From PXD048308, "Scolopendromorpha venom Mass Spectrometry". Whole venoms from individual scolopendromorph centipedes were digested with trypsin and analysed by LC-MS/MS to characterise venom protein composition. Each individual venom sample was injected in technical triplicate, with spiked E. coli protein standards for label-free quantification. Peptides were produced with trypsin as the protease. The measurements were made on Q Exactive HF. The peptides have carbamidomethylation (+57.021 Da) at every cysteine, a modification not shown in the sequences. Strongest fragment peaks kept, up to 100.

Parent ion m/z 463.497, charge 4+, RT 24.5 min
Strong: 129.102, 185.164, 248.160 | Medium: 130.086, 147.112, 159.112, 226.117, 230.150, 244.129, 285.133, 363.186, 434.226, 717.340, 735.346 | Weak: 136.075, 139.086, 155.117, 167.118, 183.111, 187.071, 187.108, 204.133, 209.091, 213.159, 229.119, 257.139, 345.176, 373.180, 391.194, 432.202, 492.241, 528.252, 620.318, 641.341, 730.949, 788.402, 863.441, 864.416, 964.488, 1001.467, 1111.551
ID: VLDKFHFTKDSVADTK [99%]
PTMs: none | Elemental formula: C84H131N21O26 | Intensity explained: 91% | Bond coverage: 10 of 15 | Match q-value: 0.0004 | Measured neutral mass: 1849.959 Da | Order not shown by the fragments: V1-L2, D3-H6, S11-V12
Fragment annotation:
* 147.112 = y1
* 248.160 = y2
* 363.186 = y3
* 434.226 = y4
* 620.318 = y6
* 735.346 = y7
* 863.441 = y8
* 964.488 = y9
* 1111.551 = y10
* 213.159 = b2
* 129.102 = y1-H2O
* 130.086 = y1-NH3
* 230.150 = y2-H2O
* 345.176 = y3-H2O
* 717.340 = y7-H2O
* 185.164 = a2
* 159.112 = internal-SV-CO
* 187.071 = internal-AD
* 187.108 = internal-SV
* 229.119 = internal-LD
* 244.129 = internal-DK
* 257.139 = internal-FH-CO
* 285.133 = internal-FH
* 391.194 = internal-DKF
* 432.202 = internal-FHF
* 492.241 = internal-FTKD
* 528.252 = internal-DKFH